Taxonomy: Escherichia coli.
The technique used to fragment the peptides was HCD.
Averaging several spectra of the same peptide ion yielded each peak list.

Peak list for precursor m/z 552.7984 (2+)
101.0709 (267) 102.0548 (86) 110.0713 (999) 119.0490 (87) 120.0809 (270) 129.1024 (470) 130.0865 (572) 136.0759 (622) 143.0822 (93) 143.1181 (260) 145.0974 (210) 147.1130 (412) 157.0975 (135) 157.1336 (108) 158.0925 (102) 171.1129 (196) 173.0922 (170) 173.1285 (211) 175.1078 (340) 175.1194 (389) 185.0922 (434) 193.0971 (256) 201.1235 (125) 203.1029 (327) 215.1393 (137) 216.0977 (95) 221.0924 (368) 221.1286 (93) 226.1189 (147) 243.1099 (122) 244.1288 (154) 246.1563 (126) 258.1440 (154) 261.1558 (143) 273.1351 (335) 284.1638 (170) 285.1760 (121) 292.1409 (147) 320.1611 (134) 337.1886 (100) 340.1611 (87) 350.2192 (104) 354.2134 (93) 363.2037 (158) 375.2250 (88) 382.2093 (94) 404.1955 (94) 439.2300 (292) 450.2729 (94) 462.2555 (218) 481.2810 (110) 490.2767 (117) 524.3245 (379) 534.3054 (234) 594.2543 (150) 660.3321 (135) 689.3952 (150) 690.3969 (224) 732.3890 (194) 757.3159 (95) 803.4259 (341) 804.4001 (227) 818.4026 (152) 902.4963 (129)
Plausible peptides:
1) TTVAGNVSVEK, probability 0.99
Chemical formula: C46H81N13O18 | Theoretical neutral mass: 1103.5823 Da | Intensity explained: 30% | Source protein: Non-specific ribonucleoside hydrolase RihC (rihC, P22564) | Location: 34-44 | Protein's organism: Escherichia coli
Fragment ions: 102.0548 (immonium E); 129.1024 (y1-H2O); 130.0865 (y1-NH3); 147.1130 (y1); 175.1078 (a2); 185.0922 (b2-H2O); 203.1029 (b2); 243.1099 (int(AGN)); 258.1440 (y2-H2O); 284.1638 (b3-H2O); 375.2250 (y3); 462.2555 (y4); 732.3890 (y7); 803.4259 (y8); 902.4963 (y9)